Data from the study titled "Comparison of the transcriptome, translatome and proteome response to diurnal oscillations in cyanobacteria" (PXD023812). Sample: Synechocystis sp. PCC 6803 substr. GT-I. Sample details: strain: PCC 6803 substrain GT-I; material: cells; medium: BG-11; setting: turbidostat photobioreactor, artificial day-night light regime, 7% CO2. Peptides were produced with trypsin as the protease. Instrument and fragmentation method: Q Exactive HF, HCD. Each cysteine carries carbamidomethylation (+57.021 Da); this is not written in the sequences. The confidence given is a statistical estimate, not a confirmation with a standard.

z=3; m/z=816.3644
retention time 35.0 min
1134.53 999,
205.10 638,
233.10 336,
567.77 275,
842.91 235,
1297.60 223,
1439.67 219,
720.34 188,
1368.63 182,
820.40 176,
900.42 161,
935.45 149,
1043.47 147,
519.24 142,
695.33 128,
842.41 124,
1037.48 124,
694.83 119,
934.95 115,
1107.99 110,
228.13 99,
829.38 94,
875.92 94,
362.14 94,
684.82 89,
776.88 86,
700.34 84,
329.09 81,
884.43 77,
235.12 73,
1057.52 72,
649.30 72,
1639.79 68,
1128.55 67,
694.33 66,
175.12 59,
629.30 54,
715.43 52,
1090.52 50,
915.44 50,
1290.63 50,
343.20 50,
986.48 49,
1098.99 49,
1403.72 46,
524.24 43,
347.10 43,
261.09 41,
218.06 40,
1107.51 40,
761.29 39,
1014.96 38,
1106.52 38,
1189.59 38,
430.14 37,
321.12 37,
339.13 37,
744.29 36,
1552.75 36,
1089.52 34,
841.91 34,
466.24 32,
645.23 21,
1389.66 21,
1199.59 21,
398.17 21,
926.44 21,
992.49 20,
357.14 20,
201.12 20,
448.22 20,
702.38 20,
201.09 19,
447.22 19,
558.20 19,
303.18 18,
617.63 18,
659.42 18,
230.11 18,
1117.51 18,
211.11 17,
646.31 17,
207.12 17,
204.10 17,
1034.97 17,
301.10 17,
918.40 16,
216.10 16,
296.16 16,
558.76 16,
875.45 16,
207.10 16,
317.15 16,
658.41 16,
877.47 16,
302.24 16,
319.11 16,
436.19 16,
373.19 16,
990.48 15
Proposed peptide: TMEGCTQSLAAYPHAEAYYQR, 99%
Chemical formula: C105H155N29O35S2 | Theoretical neutral mass: 2446.0682 Da | Precursor mass error: +1.3 ppm | Bonds covered: 19 of 20 | Taxon: Synechocystis sp. | Order not fixed by the main ion series: T1-M2
Interpreted peaks: 175.12 is y1 | 303.18 is y2 | 466.24 is y3 | 629.30 is y4 | 700.34 is y5 | 829.38 is y6 | 900.42 is y7 | 1037.48 is y8 | 519.24 is y8²⁺ | 1134.53 is y9 | 567.77 is y9²⁺ | 1297.60 is y10 | 649.30 is y10²⁺ | 1368.63 is y11 | 684.82 is y11²⁺ | 1439.67 is y12 | 720.34 is y12²⁺ | 1552.75 is y13 | 776.88 is y13²⁺ | 1639.79 is y14 | 820.40 is y14²⁺ | 884.43 is y15²⁺ | 934.95 is y16²⁺ | 1014.96 is y17²⁺ | 1043.47 is y18²⁺ | 1107.99 is y19²⁺ | 233.10 is b2 | 362.14 is b3 | 1117.51 is y9-NH3 | 558.76 is y9-H2O²⁺ | 875.92 is y15-NH3²⁺ | 926.44 is y16-NH3²⁺ | 1034.97 is y18-NH3²⁺ | 1098.99 is y19-H2O²⁺ | 205.10 is a2 | 201.09 is int(AE) | 201.12 is int(SL) | 207.12 is int(PH-CO) | 216.10 is int(QS) | 218.06 is int(GC) | 230.11 is int(TQ) | 235.12 is int(PH) | 261.09 is int(ME) | 301.10 is int(GCT-H2O) | 317.15 is int(TQS) | 319.11 is int(GCT) | 329.09 is int(EGC-H2O) | 343.20 is int(SLAA) | 347.10 is int(EGC) | 935.45 is y16²⁺+i